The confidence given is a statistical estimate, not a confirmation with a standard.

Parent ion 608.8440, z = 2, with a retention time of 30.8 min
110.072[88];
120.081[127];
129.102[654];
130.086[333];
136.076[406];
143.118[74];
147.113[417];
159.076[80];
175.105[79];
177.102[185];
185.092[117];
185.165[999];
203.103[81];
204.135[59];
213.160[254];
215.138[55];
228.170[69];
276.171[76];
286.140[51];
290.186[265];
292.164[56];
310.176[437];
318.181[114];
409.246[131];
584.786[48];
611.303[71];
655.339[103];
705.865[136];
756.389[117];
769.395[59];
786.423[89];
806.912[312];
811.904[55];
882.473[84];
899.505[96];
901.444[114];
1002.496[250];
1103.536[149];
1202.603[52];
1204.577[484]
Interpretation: [Carbamidomethyl]-FLIATGERPR
Match probability: 30%
Marked peaks: 120.081 = Imm-F, 177.102 = a1+, 290.186 = a2+, 318.181 = b2+, 769.395 = y7-NH3+, 786.423 = y7+, 882.473 = y8-NH3+, 899.505 = y8+

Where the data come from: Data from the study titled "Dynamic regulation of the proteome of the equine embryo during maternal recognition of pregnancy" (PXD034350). Biological source: Equus caballus. Experimental condition: material: embryo (conceptus). Protease used: trypsin. Instrument used: Q Exactive HF. Fragmentation used: HCD.